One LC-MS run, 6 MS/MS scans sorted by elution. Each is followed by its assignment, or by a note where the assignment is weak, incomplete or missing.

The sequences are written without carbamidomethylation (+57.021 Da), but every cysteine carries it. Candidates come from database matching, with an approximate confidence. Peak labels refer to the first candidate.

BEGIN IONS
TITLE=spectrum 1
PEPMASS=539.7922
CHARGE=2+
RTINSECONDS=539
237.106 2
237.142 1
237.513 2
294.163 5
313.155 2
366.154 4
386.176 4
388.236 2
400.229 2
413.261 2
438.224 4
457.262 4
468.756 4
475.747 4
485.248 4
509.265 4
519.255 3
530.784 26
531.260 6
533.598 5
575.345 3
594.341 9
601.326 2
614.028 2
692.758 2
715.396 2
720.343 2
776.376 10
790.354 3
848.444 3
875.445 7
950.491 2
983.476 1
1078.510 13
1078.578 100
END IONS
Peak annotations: y6 = 594.34 | b4 = 485.25 | b7 +PGH = 776.38 | b8 +V = 875.45 | b8²⁺ = 438.22 | y8-NH3 = 848.44 | precursor-H2O²⁺ = 530.78 | precursor = 1078.58 | NRD internal = 386.18
Interpretation: VNRDPGHVGK 90%
Intensity explained: 66%
Bonds covered: 3 of 9
Observed mass: 1077.570 Da

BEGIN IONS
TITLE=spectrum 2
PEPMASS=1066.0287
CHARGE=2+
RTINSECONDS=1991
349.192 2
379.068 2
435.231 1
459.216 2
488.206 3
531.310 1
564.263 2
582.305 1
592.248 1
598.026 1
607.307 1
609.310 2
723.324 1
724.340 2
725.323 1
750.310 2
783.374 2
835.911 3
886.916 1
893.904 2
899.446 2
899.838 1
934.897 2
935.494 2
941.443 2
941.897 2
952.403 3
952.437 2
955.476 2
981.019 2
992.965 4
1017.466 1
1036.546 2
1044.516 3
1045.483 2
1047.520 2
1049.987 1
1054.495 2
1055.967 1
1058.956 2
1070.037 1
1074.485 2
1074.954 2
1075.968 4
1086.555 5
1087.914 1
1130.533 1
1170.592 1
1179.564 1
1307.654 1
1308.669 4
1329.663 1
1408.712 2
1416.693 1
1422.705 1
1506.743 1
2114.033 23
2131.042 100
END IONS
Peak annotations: y5 = 607.31 | y8 +TAR = 935.49 | y9 +T = 1036.55 | y12 +PSS = 1307.65 | y13 +T = 1408.71 | y17²⁺ = 899.45 | b6 = 609.31 | b19²⁺ = 992.97 | b15-H2O = 1506.74 | precursor = 2131.04
Interpretation: VFSGAFNTPSSTTAREPYAK 90%
Intensity explained: 52%
Bonds covered: 8 of 19
Observed mass: 2130.043 Da

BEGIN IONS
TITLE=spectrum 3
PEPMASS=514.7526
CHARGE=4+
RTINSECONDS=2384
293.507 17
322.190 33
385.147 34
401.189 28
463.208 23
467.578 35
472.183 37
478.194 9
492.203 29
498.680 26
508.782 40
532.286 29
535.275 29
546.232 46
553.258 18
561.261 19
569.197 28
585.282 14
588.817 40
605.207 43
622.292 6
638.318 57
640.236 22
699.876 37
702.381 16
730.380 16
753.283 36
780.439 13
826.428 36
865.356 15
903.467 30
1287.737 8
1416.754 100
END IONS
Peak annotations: y5 = 638.32 | y7 +HK = 903.47 | y8²⁺ +I = 508.78 | y12 = 1416.75 | b5 = 569.20 | b6 +A = 640.24 | y12-H2O²⁺ = 699.88 | AIH internal = 322.19
Interpretation: SASCYAELSAIHKFEQSK 90%
Intensity explained: 36%
Bonds covered: 5 of 17
Observed mass: 2054.981 Da

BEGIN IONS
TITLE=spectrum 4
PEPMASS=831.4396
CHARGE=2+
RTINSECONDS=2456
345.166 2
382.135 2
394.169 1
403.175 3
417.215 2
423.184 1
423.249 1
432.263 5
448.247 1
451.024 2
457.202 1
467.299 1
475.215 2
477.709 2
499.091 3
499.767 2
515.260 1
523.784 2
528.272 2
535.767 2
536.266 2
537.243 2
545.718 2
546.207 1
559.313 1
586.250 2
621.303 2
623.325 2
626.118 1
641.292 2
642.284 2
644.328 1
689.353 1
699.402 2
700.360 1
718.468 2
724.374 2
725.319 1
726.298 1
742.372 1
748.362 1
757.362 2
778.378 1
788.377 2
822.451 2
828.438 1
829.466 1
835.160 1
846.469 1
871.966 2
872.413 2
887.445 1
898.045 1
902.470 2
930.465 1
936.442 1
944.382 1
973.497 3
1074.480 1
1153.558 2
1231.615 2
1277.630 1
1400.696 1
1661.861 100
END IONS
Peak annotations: y4 = 432.26 | y7 +AAD = 689.35 | y12 = 1277.63 | b7 = 902.47 | b8 +A = 973.50 | b13 = 1400.70 | y8-H2O = 742.37
Interpretation: LRDEQFIAAADAVSR 90%
Intensity explained: 7%
Bonds covered: 5 of 14
Observed mass: 1660.865 Da

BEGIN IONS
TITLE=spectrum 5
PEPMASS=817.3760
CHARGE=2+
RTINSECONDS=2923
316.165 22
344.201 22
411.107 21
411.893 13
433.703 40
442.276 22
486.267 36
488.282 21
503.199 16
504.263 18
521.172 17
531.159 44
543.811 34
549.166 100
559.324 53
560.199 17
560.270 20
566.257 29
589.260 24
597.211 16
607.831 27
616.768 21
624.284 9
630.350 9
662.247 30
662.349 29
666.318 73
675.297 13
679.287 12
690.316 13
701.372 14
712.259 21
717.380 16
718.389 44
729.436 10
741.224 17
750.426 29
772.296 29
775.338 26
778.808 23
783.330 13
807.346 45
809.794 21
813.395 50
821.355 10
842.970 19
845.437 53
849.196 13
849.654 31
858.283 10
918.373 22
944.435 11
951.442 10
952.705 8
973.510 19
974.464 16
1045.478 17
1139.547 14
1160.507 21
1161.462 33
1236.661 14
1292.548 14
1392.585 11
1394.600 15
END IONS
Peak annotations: y5 = 666.32 | y6 +F = 813.40 | y7 +M = 944.44 | y8 +T = 1045.48 | y9 +D = 1160.51 | y11 +TM = 1392.59 | b5 = 589.26 | b6 +T = 690.32 | b7 +M = 821.36
Interpretation: LQTMDTMFYEAQR 90%
Intensity explained: 15%
Bonds covered: 6 of 12
Observed mass: 1632.737 Da

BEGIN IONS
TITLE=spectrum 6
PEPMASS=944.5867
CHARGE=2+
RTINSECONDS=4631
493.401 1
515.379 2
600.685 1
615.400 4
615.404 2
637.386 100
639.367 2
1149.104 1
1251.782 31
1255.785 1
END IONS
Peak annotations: y11 = 1251.78 | b6 = 637.39
Interpretation: RNPVVAIPVVVARLEQK 60%
Observed mass: 1887.159 Da

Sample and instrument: Sample source (organism): Chlamydomonas reinhardtii. The study asks how mitochondrial complex I, including the ferredoxin bridge and carbonic anhydrase domain, is assembled in Chlamydomonas reinhardtii, focusing on the assembly factor NDUFAF3. Mitochondria from a strain with C-terminally 3xFLAG-tagged NDUFAF3 were used for anti-FLAG immunoprecipitations, compared with wild-type mitochondria. Protein G immunoprecipitations with or without TYKY antibodies were also run, and interacting proteins were identified by mass spectrometry. Sample conditions: material: purified mitochondria; extract: immunoprecipitation eluate. Protease for the digest: trypsin. For these measurements the instrument was Q Exactive.